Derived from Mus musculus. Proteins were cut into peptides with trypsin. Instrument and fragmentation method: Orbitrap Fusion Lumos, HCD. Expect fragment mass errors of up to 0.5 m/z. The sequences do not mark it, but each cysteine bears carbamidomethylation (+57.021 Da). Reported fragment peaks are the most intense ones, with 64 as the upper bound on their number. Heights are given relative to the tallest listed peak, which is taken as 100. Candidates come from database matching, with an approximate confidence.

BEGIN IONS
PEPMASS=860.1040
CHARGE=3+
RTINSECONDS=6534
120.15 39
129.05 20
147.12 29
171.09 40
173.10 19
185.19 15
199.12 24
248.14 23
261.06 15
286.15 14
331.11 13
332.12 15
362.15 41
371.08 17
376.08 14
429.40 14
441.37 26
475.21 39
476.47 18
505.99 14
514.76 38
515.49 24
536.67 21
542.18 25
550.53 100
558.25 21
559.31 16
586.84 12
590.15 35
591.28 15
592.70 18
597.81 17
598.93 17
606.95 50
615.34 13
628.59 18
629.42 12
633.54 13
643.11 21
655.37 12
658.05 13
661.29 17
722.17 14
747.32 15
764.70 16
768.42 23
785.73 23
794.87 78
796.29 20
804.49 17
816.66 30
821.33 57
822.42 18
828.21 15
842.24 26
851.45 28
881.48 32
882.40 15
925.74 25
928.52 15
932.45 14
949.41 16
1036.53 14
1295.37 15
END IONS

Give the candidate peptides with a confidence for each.
TAKQEPLLFALAVCSQCADINTK
Certainty: 99%
Other candidates: none found

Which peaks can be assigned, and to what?
120.15 imm F | 129.05 y1-H2O | 147.12 y1 | 173.10 b2 | 248.14 y2 | 331.11 y6(2+) | 362.15 y3 | 441.37 b8(2+) | 475.21 y4 | 514.76 b9(2+) | 550.53 b10(2+) | 558.25 b5 | 590.15 y5 | 591.28 y5 isotope | 597.81 b11-H2O(2+) | 606.95 b11(2+) | 633.54 b12-H2O(2+) | 655.37 b6 | 661.29 y6 | 768.42 b7 | 821.33 y7 | 822.42 y7 isotope | 881.48 b8 | 882.40 b8 isotope | 949.41 y8 | 1036.53 y9

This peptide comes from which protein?
RNA-binding protein Ro60 (RO60, O08848), residues 86 to 108.

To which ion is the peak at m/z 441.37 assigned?
m/z 441.37 is identified as b8(2+), representing the first 8 residues (TAKQEPLL), charge 2+.

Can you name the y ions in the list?
y1, y2, y3, y4, y5, y6, y7, y8 and y9.

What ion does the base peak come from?
Peak m/z 550.53 -> b10(2+): the first 10 residues (TAKQEPLLFA), charge 2+.